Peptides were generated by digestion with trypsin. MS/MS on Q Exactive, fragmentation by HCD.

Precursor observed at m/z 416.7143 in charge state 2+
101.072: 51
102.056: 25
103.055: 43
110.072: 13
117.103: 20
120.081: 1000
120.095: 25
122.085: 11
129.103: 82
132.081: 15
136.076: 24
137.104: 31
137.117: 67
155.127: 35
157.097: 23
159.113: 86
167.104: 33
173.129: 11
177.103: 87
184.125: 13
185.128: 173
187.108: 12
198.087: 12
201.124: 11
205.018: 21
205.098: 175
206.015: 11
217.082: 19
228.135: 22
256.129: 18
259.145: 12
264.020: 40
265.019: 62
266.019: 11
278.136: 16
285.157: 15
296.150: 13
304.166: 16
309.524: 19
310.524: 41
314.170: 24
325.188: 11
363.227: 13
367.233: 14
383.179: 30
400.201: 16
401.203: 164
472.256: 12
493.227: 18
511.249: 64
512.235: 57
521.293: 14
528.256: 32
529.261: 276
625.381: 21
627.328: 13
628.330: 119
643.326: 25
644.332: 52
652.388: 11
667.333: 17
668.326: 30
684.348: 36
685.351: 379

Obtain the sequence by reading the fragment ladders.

The precursor appears at m/z 416.7143 with charge 2+; its neutral mass is 831.414 Da.

y ladder from the C-terminus, baseline water + proton = 19.018:
y1 185.128: +166.110 = R(+10.01)
y2 314.170: +129.042 = E
y3 401.203: +87.033 = S
y4 529.261: +128.058 = Q
y5 628.330: +99.069 = V
y6 685.351: +57.021 = G
Difference between MH+ and the last y ion: 147.07 = F

b series, read from the N-terminus, starting from a proton (1.007):
b2 205.098: +204.091 = possibly F + G (order not shown)
b3 304.166: +99.068 = V

Assigned peptide FGVQSER[+10.0083], theoretical mass 831.411 Da.

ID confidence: near certain, 99%
Peaks accounted for:
101.07	immonium Q
102.06	immonium E
120.08	immonium F
129.10	internal-GV-CO
157.10	internal-GV
177.10	a2
185.13	y1
205.10	b2
217.08	internal-SE
228.14	internal-VQ
256.13	y4-H2O 2+
285.16	internal-GVQ
304.17	b3
314.17	y2
401.20	y3
511.25	y4-H2O
512.24	y4-NH3
529.26	y4
628.33	y5
668.33	y6-NH3
685.35	y6